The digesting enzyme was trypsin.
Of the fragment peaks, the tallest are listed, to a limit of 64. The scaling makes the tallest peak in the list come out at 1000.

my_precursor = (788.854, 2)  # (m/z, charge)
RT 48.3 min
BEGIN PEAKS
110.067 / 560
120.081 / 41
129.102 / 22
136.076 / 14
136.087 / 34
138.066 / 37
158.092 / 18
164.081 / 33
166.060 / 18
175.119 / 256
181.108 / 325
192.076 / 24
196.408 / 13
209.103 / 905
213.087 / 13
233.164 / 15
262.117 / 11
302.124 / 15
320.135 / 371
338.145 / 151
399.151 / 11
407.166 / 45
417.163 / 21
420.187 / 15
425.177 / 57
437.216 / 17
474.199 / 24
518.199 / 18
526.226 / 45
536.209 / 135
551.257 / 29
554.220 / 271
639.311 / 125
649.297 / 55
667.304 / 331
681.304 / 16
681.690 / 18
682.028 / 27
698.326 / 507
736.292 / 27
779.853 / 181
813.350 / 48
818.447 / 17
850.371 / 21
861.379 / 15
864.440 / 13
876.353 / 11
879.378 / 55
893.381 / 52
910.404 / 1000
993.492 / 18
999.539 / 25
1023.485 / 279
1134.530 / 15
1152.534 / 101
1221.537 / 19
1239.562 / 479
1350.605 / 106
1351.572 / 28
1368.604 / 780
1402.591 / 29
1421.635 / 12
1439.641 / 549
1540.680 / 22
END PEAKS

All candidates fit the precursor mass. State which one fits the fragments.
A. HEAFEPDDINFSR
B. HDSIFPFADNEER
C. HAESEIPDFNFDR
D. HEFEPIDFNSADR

HAESEIPDFNFDR, option C. The counts of b and y ions that match are 5 for A, 3 for B, 18 for C and 3 for D.

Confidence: confident
Ion assignments: 175.12 y1; 437.22 y3; 551.26 y4; 698.33 y5; 813.35 y6; 910.40 y7; 1023.49 y8; 1152.53 y9; 1239.56 y10; 1368.60 y11; 1439.64 y12; 209.10 b2; 338.15 b3; 425.18 b4; 554.22 b5; 667.30 b6; 879.38 b8; 1402.59 b12; 158.09 y1-NH3; 420.19 y3-NH3; 681.30 y5-NH3; 893.38 y7-NH3; 1134.53 y9-H2O; 1350.61 y11-H2O; 1351.57 y11-NH3; 1421.64 y12-H2O; 320.14 b3-H2O; 407.17 b4-H2O; 536.21 b5-H2O; 649.30 b6-H2O; 861.38 b8-H2O; 181.11 a2; 526.23 a5; 639.31 a6; 779.85 precursor-H2O 2+; 213.09 int(PD); 262.12 int(FN); 417.16 int(AESE); 474.20 int(PDFN); 736.29 int(PDFNFD); 120.08 immonium F